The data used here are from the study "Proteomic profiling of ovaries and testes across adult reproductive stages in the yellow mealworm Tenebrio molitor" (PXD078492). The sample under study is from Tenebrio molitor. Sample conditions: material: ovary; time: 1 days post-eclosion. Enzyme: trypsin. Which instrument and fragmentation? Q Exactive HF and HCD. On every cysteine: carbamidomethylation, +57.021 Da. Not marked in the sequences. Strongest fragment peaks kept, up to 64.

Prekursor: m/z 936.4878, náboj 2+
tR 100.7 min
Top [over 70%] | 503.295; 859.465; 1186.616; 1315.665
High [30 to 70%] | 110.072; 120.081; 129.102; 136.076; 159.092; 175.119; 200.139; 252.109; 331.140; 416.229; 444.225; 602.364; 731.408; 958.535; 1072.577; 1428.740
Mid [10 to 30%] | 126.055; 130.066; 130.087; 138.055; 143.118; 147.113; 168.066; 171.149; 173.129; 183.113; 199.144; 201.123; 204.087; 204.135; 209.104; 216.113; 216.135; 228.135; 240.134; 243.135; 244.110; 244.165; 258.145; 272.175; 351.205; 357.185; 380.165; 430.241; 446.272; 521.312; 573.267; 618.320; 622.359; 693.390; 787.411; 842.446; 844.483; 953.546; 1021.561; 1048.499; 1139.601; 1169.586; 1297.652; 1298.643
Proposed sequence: LSGWLENNVQEVGGTLR, firm
Elemental formula: C81H130N24O27
Monoisotopic mass: 1870.9537 Da
Error: +3.9 ppm
Matched intensity: 63%
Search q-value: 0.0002
Protein: Basement membrane-specific heparan sulfate proteoglycan core protein (GEV33_012193, A0A8J6HA11)
Protein positions: 2938-2954
Species: Tenebrio molitor
Measured neutral mass: 1870.961 Da
Labelled peaks:
  159.092 imm(W)
  173.129 a2
  175.119 y1
  183.113 b2-H2O
  200.139 internal VQ-CO
  201.123 b2
  216.113 internal GW-CO
  228.135 internal VQ
  240.134 b3-H2O
  243.135 internal LE
  244.110 internal GW
  258.145 b3
  331.140 internal SGW
  416.229 a4
  430.241 y8++
  444.225 b4
  446.272 y4
  503.295 y5
  602.364 y6
  731.408 y7
  842.446 y8-NH3
  859.465 y8
  958.535 y9
  1072.577 y10
  1169.586 y11-NH3
  1186.616 y11
  1297.652 y12-H2O
  1298.643 y12-NH3
  1315.665 y12
  1428.740 y13